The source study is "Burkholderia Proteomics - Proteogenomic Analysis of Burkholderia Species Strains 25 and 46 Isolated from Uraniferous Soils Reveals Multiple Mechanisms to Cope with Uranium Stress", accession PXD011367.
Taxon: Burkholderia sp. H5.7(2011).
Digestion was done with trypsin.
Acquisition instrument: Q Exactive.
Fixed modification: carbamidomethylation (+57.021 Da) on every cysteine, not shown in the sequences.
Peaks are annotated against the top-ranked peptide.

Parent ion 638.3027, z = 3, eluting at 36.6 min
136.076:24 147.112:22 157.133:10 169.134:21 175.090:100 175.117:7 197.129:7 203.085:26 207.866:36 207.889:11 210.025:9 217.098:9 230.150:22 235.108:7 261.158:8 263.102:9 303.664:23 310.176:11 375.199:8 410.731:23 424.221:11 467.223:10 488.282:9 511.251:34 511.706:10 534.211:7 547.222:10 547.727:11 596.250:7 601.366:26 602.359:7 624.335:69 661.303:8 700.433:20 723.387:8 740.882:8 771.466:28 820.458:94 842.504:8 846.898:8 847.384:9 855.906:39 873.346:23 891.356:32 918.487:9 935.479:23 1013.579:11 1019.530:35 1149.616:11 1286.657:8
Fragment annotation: -
Peptide: not identified
Neutral mass: 1911.886 Da